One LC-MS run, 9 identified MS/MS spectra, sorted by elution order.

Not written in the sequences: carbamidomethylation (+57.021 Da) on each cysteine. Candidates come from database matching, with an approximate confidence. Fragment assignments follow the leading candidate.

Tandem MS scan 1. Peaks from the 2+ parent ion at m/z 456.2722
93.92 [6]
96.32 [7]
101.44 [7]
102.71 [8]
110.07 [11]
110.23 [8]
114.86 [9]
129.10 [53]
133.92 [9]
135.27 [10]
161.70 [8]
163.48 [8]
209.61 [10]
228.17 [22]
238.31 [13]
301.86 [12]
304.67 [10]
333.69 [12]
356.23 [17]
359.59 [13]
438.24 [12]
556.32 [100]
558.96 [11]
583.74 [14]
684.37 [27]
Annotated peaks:
- y5, 556.32
- y6, 684.37
- b2, 228.17
- b3, 356.23
Likeliest peptide: VKQPGLNR (0.85)
Residues whose order the peaks leave open: V1-K2, P4-R8

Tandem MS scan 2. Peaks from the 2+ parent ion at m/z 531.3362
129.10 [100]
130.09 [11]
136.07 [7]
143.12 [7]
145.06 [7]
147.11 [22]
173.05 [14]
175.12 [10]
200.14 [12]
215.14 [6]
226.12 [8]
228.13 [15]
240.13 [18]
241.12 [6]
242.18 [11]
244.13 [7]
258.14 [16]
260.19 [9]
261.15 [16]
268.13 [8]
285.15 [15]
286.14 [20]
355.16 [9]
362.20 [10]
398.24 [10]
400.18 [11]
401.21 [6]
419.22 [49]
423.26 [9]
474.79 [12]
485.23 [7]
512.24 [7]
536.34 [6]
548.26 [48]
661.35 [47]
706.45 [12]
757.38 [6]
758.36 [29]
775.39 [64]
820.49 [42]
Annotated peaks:
- y1, 147.11
- y2, 260.19
- y3, 423.26
- y4, 536.34
- y6, 706.45
- y7, 820.49
- y8^2, 474.79
- b2, 242.18
- y1-18, 129.10
- y1-17, 130.09
- immonium Y, 136.07
Likeliest peptide: LKNGILYLK (0.99)
Residues whose order the peaks leave open: G4-I5
Likely also present: DGLNLQGTNK [z=2] - b2 173.05, y2 261.15, b3 286.14, y3 362.20, b4 400.18, y4 419.22

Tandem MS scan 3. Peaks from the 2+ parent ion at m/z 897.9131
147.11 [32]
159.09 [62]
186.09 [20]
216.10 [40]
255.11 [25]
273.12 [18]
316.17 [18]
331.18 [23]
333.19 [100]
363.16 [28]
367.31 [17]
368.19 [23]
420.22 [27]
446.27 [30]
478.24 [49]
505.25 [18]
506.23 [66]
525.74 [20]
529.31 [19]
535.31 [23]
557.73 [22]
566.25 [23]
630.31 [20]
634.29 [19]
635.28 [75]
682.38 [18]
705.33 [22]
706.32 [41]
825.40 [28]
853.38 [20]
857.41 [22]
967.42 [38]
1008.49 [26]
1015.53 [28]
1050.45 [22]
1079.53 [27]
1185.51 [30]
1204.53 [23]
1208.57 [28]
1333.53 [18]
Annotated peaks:
- y1, 147.11
- y2, 333.19
- y3, 446.27
- y11^2, 705.33
- b2, 186.09
- b3, 273.12
- b10^2, 566.25
- y2-17, 316.17
- y4-64, 529.31
- y8-64, 1008.49
- y9-64, 1079.53
- y10-64, 1208.57
- b3-18, 255.11
- b4-18, 368.19
- b5-18, 505.25
- b5-17, 506.23
- b6-18, 634.29
- b6-17, 635.28
- b7-17, 706.32
- b8-17, 853.38
- b9-17, 967.42
- b10-17^2, 557.73
- b11-17, 1185.51
- immonium W, 159.09
Likeliest peptide: QGSLHEAFNM[+15.9949]AM[+15.9949]LWK (0.99)
Residues whose order the peaks leave open: Q1-G2, H5-M10, A11-M12

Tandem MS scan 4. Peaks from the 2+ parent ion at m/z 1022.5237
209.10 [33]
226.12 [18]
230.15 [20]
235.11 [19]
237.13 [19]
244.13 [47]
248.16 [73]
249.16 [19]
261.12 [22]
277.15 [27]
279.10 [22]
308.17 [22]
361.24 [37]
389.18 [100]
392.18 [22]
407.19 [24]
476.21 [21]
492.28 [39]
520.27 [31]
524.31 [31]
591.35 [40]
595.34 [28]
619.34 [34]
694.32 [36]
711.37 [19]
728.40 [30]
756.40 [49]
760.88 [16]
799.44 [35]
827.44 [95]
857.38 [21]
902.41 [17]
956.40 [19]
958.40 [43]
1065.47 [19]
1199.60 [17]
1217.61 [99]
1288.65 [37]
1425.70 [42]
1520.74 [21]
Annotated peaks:
- y2, 248.16
- y3, 361.24
- y4, 524.31
- y5, 595.34
- y10, 1217.61
- y11, 1288.65
- y12, 1425.70
- b2, 244.13
- b3, 407.19
- b4, 520.27
- b5, 619.34
- b6, 756.40
- b7, 827.44
- b13, 1520.74
- b13^2, 760.88
- y2-18, 230.15
- y10-18, 1199.60
- b2-18, 226.12
- b3-18, 389.18
- a4, 492.28
- a5, 591.35
- a6, 728.40
- a7, 799.44
- int. HA, 209.10
- int. SF, 235.11
- int. VH, 237.13
- int. YL-28, 249.16
- int. PY, 261.12
- int. YL, 277.15
- int. DY, 279.10
- int. VHA, 308.17
- int. DYL, 392.18
- int. PYQS, 476.21
- int. PYQSFA, 694.32
Likeliest peptide: KDYLVHAPYQSFAYLTK (0.99)
Residues whose order the peaks leave open: K1-D2, P8-F12, T16-K17

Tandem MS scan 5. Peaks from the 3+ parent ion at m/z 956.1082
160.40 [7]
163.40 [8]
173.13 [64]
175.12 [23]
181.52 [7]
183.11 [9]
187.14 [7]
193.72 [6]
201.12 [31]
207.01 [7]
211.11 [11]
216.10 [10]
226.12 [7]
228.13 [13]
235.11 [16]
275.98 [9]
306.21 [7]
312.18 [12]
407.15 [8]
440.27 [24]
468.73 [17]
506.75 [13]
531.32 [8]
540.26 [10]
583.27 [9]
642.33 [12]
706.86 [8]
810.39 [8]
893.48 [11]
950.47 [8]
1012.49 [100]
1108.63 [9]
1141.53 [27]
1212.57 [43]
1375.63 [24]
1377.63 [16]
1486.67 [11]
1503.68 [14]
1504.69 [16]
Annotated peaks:
- y1, 175.12
- y2, 312.18
- y3, 440.27
- y5, 642.33
- y8, 1012.49
- y8^2, 506.75
- y9, 1141.53
- y10, 1212.57
- y11, 1375.63
- y12, 1503.68
- b2, 201.12
- y12-17, 1486.67
- b2-18, 183.11
- b5-17, 540.26
- a2, 173.13
- int. LN, 228.13
- int. YA, 235.11
- int. NEY, 407.15
- y12 13C, 1504.69
Likeliest peptide: SILNEYEANDTIQYAEPCLSDKHR (0.90)
Residues whose order the peaks leave open: S1-I2, L3-I12, P17-L19, S20-D21

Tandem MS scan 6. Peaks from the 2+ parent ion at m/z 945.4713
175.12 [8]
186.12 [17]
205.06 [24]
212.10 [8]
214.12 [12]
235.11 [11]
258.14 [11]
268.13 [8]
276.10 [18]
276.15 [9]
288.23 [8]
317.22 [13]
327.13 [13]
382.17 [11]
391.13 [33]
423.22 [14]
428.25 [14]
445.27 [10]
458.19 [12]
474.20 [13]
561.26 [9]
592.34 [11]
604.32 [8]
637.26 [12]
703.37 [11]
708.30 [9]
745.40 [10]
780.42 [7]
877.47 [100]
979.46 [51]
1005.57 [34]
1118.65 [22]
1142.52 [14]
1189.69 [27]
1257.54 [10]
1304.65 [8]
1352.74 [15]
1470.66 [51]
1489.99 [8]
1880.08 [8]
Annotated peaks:
- y3, 317.22
- y4, 445.27
- y5, 592.34
- y7, 780.42
- y8, 877.47
- y9, 1005.57
- y10, 1118.65
- y11, 1189.69
- y12, 1352.74
- b2, 205.06
- b3, 276.10
- b4, 391.13
- y4-17, 428.25
- b3-64, 212.10
- b4-64, 327.13
- b5-64, 474.20
- b6-64, 637.26
- b7-64, 708.30
- int. YA, 235.11
- int. FYA, 382.17
- int. PSTFQ, 561.26
Likeliest peptide: M[+15.9949]GADFYAIKPSTFQGLK (0.99)
Residues whose order the peaks leave open: M1-G2, S11-T12, G15-K17

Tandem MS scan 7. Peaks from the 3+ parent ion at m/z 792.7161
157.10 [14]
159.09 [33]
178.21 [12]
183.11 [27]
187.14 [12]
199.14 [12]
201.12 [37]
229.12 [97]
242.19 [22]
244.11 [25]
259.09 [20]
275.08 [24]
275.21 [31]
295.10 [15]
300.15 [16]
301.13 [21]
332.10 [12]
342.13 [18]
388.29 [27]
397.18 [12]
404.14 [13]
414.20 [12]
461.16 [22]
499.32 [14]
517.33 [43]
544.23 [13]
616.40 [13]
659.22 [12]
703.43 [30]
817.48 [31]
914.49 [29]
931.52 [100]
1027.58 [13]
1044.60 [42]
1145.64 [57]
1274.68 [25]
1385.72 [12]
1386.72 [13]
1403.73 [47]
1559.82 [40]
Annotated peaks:
- y2, 275.21
- y3, 388.29
- y4, 517.33
- y5, 616.40
- y6, 703.43
- y7, 817.48
- y8, 931.52
- y9, 1044.60
- y10, 1145.64
- y11, 1274.68
- y12, 1403.73
- y14, 1559.82
- b2, 229.12
- b3, 300.15
- b4, 414.20
- y4-18, 499.32
- y8-17, 914.49
- y9-17, 1027.58
- y12-18, 1385.72
- a2, 201.12
- int. GV, 157.10
- int. LK, 242.19
- int. GW, 244.11
- int. EE, 259.09
- int. NC, 275.08
- int. GWG, 301.13
- int. NCG, 332.10
- int. CGW, 404.14
- int. CGWG, 461.16
- immonium W, 159.09
- y12-18 13C, 1386.72
Likeliest peptide: IDANCGWGVEETINNSVELKK (0.99)
Residues whose order the peaks leave open: I1-D2, C5-W7, G8-V9

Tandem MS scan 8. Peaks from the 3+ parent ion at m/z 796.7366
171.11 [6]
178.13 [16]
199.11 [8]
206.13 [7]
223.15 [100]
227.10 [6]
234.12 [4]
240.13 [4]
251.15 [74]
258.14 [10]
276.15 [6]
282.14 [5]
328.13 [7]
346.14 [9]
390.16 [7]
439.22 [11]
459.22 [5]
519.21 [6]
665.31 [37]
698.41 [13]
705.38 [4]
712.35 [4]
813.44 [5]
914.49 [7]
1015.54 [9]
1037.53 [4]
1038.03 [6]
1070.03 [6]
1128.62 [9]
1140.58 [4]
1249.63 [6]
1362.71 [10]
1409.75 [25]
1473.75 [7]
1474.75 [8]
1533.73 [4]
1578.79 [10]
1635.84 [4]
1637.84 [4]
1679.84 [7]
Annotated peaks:
- y2, 276.15
- y3, 439.22
- y5, 665.31
- y10, 1249.63
- y11, 1362.71
- y13, 1578.79
- y14, 1679.84
- b2, 251.15
- y2-18, 258.14
- a2, 223.15
- int. PT-28, 171.11
- int. PT, 199.11
- int. PE, 227.10
- int. PTM[+15.9949]-18, 328.13
- int. PTM[+15.9949], 346.14
- int. PEY, 390.16
- int. LPTM[+15.9949], 459.22
- int. PEYE, 519.21
Likeliest peptide: HLPTM[+15.9949]LTTDLSLRLDPEYEK (0.90)
Residues whose order the peaks leave open: H1-L2, P3-L6, T8-D9, S11-D15, P16-E17, E19-K20

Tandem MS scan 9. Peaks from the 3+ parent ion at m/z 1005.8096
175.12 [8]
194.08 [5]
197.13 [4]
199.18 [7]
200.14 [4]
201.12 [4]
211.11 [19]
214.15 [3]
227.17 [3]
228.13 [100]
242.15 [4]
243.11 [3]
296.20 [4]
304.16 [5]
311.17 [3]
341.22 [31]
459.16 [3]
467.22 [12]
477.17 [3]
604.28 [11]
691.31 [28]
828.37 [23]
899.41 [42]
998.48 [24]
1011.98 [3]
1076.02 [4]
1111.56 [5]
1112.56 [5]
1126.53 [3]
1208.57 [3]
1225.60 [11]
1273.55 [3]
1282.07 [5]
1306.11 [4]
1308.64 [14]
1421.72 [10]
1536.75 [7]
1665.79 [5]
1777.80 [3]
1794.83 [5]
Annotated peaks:
- y1, 175.12
- y2, 304.16
- y3, 467.22
- y4, 604.28
- y5, 691.31
- y6, 828.37
- y7, 899.41
- y8, 998.48
- y9, 1111.56
- y10, 1225.60
- b2, 228.13
- b3, 341.22
- y10-17, 1208.57
- y11-64, 1308.64
- y12-64, 1421.72
- y13-64, 1536.75
- y14-64, 1665.79
- y15-64, 1794.83
- b2-17, 211.11
- a2, 200.14
- int. II-28, 199.18
- int. IS, 201.12
- int. QI-28, 214.15
- int. II, 227.17
- int. QI, 242.15
- int. GAN, 243.11
- y9 13C, 1112.56
Likeliest peptide: VQIISCTGANLEEDIM[+15.9949]NLVAHSHYER (0.90)
Residues whose order the peaks leave open: V1-Q2, I4-M16

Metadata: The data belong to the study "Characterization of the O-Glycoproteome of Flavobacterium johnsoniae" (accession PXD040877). Organism(s): Flavobacterium johnsoniae UW101. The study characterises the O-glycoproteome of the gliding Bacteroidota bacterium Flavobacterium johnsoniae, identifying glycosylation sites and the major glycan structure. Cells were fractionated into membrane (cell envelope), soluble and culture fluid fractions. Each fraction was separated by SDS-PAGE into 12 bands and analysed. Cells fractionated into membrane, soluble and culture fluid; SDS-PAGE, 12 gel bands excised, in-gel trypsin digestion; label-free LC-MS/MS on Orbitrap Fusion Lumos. Proteins were cut into peptides with trypsin. Tandem mass spectra were obtained on Orbitrap Fusion Lumos.